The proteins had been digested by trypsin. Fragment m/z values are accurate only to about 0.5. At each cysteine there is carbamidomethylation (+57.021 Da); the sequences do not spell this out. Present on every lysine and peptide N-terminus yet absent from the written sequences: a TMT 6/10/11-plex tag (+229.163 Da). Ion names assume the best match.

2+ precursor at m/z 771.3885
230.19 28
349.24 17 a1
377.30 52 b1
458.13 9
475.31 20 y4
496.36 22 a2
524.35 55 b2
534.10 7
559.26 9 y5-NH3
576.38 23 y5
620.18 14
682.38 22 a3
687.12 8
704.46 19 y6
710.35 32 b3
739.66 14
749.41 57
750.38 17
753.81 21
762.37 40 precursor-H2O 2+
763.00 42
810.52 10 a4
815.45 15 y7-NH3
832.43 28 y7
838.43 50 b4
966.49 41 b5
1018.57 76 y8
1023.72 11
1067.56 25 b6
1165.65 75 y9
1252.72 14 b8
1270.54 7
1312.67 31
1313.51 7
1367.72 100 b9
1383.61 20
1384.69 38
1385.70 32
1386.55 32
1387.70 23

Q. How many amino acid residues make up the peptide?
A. 10 amino acid residues.

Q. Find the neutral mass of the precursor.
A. Applying (m/z − 1.00728) × 2 yields 1540.762 Da.

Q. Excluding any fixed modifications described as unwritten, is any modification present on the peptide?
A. No, none to report.

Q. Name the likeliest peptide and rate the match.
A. FFWQQTGQDR, probability 0.99

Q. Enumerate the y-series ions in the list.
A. y4, y5, y6, y7, y8 and y9.

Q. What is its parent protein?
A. Outer-membrane lipoprotein LolB (lolB, P61321), residues 71 to 80.

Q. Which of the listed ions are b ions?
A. b1, b2, b3, b4, b5, b6, b8 and b9.

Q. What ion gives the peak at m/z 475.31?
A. mz=475.31; ion=y4; description=the last 4 residues (GQDR), charge 1+